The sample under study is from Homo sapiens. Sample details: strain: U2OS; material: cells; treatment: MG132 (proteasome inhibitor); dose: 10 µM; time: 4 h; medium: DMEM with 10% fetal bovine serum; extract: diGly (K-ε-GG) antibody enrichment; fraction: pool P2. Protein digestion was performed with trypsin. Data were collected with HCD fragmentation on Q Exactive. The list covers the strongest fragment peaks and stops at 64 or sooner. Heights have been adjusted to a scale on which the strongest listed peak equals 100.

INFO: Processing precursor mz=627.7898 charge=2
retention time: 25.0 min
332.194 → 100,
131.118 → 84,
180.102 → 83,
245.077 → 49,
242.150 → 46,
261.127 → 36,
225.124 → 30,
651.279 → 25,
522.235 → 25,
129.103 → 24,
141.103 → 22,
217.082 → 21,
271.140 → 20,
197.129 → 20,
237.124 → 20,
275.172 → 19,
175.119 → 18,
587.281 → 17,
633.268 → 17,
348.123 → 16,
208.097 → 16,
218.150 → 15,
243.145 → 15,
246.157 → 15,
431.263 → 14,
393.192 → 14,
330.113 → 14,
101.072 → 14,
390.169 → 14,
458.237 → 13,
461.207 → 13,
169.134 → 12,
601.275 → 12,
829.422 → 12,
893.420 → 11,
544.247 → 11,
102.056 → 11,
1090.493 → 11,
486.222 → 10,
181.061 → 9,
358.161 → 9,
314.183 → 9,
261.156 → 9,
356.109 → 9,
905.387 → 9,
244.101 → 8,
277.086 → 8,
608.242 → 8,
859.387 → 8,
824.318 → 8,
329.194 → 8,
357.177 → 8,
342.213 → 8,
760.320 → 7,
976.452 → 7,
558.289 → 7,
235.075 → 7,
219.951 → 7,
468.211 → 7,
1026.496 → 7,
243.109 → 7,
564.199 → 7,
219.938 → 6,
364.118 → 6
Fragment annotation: y2 +K(+114.04)A = 332.194 | y3 +V = 431.263 | b2 +LM(+15.99) = 261.127 | b3 +E = 390.169 | b4 +A = 461.207 | b5 +M(+15.99) = 608.242 | b7 +SE = 824.318 | y2-H2O = 314.183 | b2-CH4SO = 197.129 | b5-CH4SO = 544.247 | b7-CH4SO = 760.320 | b8-CH4SO = 859.387 | Imm-E = 102.056
Best match: LM(+15.99)EAM(+15.99)SEVK(+114.04)A
Posterior probability: 99%
PTMs: oxidation on M2, oxidation on M5 and a diglycine remnant of ubiquitin on K9
Chemical formula: C50H87N13O20S2
Theoretical neutral mass: 1253.5632 Da
Error: +1.5 ppm
Cleavages seen: 6 of 9
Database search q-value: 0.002
Protein match: Vacuolar protein sorting-associated protein 33B (VPS33B, Q9H267)
Precursor neutral mass: 1253.565 Da